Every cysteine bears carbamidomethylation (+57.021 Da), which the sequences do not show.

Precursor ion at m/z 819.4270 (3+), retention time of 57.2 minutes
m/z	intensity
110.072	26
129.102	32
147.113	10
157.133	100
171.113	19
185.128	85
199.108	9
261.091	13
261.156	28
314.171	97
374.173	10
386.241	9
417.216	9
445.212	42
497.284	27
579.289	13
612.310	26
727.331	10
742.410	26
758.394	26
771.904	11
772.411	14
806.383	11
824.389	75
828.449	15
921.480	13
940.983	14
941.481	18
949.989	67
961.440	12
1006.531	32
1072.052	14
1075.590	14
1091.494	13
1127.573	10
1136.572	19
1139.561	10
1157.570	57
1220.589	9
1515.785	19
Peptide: AIEMLGGELGSKIPVHPN[Deamidated]DHVNK
ID confidence: confident
Mods: deamidation on N18
Precursor error: +2.5 ppm
Matched intensity: 89%
Order not fixed by the main ion series: A1-I2, G7-E8, G10-I13, P14-V15, H20-V21
Matched peaks:
| m/z | ion |
|---|---|
| 157.133 | a2 |
| 314.171 | b3 |
| 185.128 | b2 |
| 824.389 | y7 |
| 949.989 | y18 2+ |
| 1157.570 | y10 |
| 445.212 | b4 |
| 1006.531 | y19 2+ |
| 129.102 | y1-H2O |
| 261.156 | y2 |
| 497.284 | y4 |
| 110.072 | immonium H |
| 612.310 | y5 |
| 171.113 | int. LG |
| 1136.572 | y21 2+ |
| 941.481 | y18-NH3 2+ |
| 828.449 | y15 2+ |
| 1072.052 | y20 2+ |
| 940.983 | y18-H2O 2+ |
| 772.411 | y14 2+ iso1 |
| 921.480 | y17 2+ |
| 261.091 | int. EM |
| 579.289 | y10 2+ |
| 961.440 | y8 |
| 771.904 | y14 2+ |
| 806.383 | y7-H2O |
| 147.113 | y1 |
| 1127.573 | y21-H2O 2+ |
| 1139.561 | y10-H2O |
| 374.173 | int. IEM |
| 727.331 | y6 |
| 417.216 | a4 |
| 386.241 | int. LGSK |

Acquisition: The sample originates from Homo sapiens. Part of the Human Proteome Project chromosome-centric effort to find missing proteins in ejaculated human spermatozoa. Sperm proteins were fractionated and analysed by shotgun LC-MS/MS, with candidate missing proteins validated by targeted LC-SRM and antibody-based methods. Experimental condition: material: ejaculated spermatozoa. The peptides result from digestion with trypsin. Ion dissociation was performed by HCD.